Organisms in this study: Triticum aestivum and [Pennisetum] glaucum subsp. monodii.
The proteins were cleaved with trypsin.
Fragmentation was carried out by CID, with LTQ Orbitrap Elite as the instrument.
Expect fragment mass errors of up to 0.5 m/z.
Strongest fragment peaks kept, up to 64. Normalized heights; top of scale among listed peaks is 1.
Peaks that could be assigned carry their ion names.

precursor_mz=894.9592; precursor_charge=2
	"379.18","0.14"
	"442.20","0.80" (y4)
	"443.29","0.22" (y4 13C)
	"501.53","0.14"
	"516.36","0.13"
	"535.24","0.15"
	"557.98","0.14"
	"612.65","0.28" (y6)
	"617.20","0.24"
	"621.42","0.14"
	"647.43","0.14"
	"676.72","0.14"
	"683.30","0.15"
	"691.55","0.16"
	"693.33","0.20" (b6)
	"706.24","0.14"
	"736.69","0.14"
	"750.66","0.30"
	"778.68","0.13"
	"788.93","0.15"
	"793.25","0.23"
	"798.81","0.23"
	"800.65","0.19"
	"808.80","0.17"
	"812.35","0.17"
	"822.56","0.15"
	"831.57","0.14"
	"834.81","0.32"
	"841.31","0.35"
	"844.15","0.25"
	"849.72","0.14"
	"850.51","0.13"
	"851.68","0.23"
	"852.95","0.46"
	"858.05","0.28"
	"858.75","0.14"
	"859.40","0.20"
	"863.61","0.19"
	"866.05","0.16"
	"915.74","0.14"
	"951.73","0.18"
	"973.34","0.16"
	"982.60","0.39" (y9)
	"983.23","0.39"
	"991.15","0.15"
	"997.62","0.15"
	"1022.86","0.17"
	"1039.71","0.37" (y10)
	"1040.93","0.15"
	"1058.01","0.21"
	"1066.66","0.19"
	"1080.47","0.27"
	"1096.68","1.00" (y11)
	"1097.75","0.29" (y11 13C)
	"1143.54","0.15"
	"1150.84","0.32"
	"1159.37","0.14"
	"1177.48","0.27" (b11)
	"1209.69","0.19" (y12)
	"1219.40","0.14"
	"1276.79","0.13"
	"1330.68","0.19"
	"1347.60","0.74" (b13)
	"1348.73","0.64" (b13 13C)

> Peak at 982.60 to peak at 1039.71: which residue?
The peaks are 57.11 apart, matching glycine (G) with residue mass 57.02.

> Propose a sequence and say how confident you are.
DGM(ox)FLLGGPSWAVPLGR
Estimated confidence: very high

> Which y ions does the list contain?
y4, y6, y9, y10, y11 and y12.

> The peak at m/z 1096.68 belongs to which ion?
m/z 1096.68 is identified as y11, representing the last 11 residues (GGPSWAVPLGR), charge 1+.

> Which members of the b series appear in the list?
b6, b11 and b13.